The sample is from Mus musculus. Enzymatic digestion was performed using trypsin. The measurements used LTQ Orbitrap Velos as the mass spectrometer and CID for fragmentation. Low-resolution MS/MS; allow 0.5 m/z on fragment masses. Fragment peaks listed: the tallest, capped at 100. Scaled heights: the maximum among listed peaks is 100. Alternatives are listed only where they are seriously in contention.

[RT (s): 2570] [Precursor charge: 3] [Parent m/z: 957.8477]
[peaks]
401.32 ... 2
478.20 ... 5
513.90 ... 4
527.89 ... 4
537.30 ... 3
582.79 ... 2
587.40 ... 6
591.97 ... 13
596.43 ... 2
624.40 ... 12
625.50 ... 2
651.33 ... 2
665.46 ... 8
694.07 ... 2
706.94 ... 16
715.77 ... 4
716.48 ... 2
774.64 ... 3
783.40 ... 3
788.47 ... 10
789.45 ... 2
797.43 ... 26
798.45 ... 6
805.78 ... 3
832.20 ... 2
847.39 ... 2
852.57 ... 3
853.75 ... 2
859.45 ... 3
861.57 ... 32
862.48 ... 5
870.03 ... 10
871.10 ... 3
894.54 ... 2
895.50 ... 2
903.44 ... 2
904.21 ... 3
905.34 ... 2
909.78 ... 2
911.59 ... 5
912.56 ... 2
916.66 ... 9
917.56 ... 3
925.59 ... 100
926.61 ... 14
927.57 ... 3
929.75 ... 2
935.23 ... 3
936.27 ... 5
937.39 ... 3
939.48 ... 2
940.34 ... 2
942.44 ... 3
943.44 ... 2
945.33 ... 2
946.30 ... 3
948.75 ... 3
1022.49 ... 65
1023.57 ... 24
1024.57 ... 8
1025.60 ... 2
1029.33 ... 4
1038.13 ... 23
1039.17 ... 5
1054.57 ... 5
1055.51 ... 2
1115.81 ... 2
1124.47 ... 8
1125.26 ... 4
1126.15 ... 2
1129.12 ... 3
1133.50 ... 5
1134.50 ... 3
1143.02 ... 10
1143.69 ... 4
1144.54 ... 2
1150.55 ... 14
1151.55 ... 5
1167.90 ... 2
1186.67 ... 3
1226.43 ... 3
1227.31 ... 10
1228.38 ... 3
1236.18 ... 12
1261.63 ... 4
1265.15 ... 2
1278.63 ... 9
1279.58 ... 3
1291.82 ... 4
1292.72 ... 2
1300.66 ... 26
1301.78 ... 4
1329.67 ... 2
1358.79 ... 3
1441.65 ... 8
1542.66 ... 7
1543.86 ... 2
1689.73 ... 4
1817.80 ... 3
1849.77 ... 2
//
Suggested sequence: (tmt)-LGHSPPHVQFTYQQPQPLSVEPR
Posterior probability: 0.99
Chemical formula: C128[13C]4H200N35[15N]O36 | Calculated monoisotopic mass: 2870.5031 Da | Cleavages seen: 15 of 22 | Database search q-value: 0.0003 | Observed mass: 2870.521 Da | Residues the ladder does not order: G2-H3, P5-V8, P15-Q16, P17-L18, P22-R23
Peak assignments:
537.30,b3
587.40,y5
591.97,b9²⁺
624.40,b4
625.50,b4 13C
706.94,b11-H2O²⁺
788.47,b12-H2O²⁺
797.43,y7
798.45,y7 13C
861.57,b13²⁺
916.66,b14-H2O²⁺
925.59,y8 or b14²⁺
1022.49,y9
1023.57,y9 13C
1038.13,b16²⁺
1054.57,b8
1055.51,b8 13C
1124.47,y19²⁺
1143.02,b18²⁺
1150.55,y10
1151.55,y10 13C
1186.67,b19²⁺
1227.31,b20-H2O²⁺
1236.18,b20²⁺
1265.15,y22²⁺
1278.63,y11
1279.58,y11 13C
1300.66,b21²⁺
1329.67,b10
1441.65,y12
1542.66,y13
1689.73,y14
1817.80,y15